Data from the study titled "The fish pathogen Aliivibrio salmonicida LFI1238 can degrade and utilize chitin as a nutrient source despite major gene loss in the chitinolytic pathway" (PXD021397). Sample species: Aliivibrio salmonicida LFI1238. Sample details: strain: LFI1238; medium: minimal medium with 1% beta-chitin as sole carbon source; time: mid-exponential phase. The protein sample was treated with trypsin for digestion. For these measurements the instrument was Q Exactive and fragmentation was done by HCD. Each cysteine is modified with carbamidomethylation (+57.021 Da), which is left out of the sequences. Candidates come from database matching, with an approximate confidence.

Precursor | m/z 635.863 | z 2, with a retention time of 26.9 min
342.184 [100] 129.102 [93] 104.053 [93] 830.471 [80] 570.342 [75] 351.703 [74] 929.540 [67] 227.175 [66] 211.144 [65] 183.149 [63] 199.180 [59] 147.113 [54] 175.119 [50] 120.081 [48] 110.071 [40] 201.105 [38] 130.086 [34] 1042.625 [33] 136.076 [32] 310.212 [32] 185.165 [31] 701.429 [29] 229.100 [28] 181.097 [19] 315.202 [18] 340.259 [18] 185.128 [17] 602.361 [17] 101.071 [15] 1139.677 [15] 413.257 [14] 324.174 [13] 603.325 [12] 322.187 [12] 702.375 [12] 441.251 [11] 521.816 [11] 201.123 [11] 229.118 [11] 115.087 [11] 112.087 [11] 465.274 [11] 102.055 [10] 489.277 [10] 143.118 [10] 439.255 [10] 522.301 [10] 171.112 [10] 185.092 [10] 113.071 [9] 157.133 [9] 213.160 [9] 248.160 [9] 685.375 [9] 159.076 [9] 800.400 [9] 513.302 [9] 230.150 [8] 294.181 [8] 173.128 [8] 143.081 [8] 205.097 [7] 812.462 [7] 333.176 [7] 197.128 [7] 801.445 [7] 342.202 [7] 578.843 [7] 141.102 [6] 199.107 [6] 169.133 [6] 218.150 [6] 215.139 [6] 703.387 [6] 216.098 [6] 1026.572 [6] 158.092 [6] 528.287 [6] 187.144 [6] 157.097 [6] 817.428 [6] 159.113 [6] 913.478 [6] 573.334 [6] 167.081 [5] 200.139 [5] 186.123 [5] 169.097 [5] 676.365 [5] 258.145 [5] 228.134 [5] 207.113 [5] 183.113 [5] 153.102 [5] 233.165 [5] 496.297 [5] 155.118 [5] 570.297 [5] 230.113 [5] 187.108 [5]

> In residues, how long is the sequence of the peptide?
The peptide is 11 residues long.

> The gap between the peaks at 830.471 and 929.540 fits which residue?
The gap equals 99.069 and corresponds to valine (V), which has a residue mass of 99.068.

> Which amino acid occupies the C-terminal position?
K, that is, lysine.

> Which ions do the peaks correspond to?
ion	m/z
b3	342.18
y1-H2O	129.10
imm(M)	104.05
y7	830.47
y10++	570.34
y8	929.54
y1	147.11
a2	201.11
y1-NH3	130.09
y9	1042.63
PLV internal	310.21
y6	701.43
b2	229.10
y5	602.36
y10	1139.68
a4	413.26
b3-H2O	324.17
b4	441.25
y9++	521.82
imm(R-NH3)	112.09
y8++	465.27
imm(E)	102.06
y4	489.28
PLVE internal	439.26
y9-NH3++	513.30
y7-H2O	812.46
y3	333.18
LVE internal	342.20
y2-H2O	258.15
b5	570.30

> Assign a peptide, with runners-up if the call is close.
1. MPLVEVIRGEK (0.99)